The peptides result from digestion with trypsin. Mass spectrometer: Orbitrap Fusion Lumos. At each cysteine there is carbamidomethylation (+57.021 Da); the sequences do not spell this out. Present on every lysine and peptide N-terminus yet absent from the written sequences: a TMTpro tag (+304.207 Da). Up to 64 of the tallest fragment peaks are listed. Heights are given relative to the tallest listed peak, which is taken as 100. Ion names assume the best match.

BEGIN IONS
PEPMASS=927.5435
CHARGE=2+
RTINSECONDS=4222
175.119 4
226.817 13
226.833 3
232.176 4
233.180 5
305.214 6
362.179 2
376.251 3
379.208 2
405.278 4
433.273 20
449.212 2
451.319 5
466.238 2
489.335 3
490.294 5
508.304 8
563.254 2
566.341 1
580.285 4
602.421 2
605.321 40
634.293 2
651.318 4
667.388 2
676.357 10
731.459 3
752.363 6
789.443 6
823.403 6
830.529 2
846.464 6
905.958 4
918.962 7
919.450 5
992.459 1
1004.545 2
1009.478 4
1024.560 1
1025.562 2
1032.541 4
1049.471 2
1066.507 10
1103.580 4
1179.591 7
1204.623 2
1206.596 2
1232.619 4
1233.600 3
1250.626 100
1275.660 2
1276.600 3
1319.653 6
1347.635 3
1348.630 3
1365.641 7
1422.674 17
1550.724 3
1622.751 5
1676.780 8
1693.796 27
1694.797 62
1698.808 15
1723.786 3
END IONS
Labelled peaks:
y1+: 451.319
y2+: 566.341
y3+: 667.388
y7+: 1024.560
b1+: 376.251
b2+: 489.335
b3+: 602.421
b4+: 731.459
b5+: 830.529
cleaved tag: 305.214
y7+ iso1: 1025.562
Top candidate: ALLEVSGNVTDK - probable, 90%
Mods: only the fixed ones
Elemental formula: C69[13C]14H142N16[15N]4O26
Calculated mass: 1853.0755 Da
Precursor error: -1.7 ppm
Explained intensity: 6%
Bond coverage: 8 of 11
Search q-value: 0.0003
Order not shown by the fragments: S6-V9